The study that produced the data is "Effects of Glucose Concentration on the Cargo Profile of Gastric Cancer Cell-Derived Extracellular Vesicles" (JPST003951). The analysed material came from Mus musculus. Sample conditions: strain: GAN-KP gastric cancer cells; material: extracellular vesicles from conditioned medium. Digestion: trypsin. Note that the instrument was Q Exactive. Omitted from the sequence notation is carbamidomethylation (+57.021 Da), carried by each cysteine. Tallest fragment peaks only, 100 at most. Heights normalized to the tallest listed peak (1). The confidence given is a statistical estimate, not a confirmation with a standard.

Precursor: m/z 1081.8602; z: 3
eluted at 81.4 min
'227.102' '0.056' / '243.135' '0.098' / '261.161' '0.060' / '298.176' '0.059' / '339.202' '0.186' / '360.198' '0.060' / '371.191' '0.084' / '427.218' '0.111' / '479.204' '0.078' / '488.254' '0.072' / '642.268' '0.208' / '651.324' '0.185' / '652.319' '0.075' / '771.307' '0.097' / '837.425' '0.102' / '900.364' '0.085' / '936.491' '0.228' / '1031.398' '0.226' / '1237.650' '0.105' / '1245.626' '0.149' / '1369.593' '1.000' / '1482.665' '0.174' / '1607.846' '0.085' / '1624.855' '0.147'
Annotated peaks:
y4: 479.204
y5: 642.268
y6: 771.307
y7: 900.364
y8: 1031.398
y11: 1369.593
y12: 1482.665
b2: 261.161
internal-LE: 243.135
internal-PLQ: 339.202
internal-LEQ: 371.191
First choice: LFTSPDEQGLGVLEQFLPLQMEEYGCSR
P(correct): 0.90
Monoisotopic mass: 3242.5264 Da
Mass error: +10.0 ppm
Intensity explained: 62%
Protein: Cell surface hyaluronidase (Cemip2, Q5FWI3)
Residues: 1337-1364
Taxon: Mus musculus
Precursor neutral mass: 3242.559 Da
Order taken from the database: L1-F2, T3-F16, P18-Q20, G25-R28